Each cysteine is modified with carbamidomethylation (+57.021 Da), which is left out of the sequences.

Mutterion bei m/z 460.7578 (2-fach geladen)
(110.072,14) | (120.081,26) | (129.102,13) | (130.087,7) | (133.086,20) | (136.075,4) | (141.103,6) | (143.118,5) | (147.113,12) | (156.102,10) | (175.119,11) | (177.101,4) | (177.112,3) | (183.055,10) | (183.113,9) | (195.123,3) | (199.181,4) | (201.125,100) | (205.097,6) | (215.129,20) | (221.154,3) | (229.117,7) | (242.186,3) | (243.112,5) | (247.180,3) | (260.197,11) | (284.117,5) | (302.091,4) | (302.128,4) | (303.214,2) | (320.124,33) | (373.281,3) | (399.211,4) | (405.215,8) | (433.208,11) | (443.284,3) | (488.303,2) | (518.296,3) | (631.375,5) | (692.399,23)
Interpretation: DIGFDILK (firm)
Mods: none; Formula: C43H69N9O13; Monoisotopic mass: 919.5015 Da; Mass error: -0.5 ppm; Intensity explained: 63%; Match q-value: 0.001
Ions assigned:
(110.072,14) ? | (120.081,26) imm(F) | (129.102,13) y1-H2O | (130.087,7) y1-NH3 | (133.086,20) ? | (136.075,4) ? | (141.103,6) ? | (143.118,5) ? | (147.113,12) y1 | (156.102,10) ? | (175.119,11) ? | (177.101,4) GF-CO internal | (177.112,3) ? | (183.055,10) ? | (183.113,9) ? | (195.123,3) ? | (199.181,4) ? | (201.125,100) a2 | (205.097,6) GF internal | (215.129,20) ? | (221.154,3) ? | (229.117,7) b2 | (242.186,3) y2-H2O | (243.112,5) ? | (247.180,3) ? | (260.197,11) y2 | (284.117,5) ? | (302.091,4) ? | (302.128,4) ? | (303.214,2) ? | (320.124,33) GFD internal | (373.281,3) y3 | (399.211,4) ? | (405.215,8) a4 | (433.208,11) b4 | (443.284,3) ? | (488.303,2) y4 | (518.296,3) ? | (631.375,5) ? | (692.399,23) y6

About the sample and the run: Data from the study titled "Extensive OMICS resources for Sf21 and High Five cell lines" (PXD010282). Species listed for the study: Spodoptera frugiperda and Trichoplusia ni. Experimental condition: strain: Sf21; material: cells; extract: tryptic peptides, high pH reversed-phase prefractionated; method: MaxQuant Andromeda peak list, HCD FTMS. The proteins had been digested by trypsin. Peaks come from MaxQuant's processed lists, in which most multiply charged fragments are given as 1+.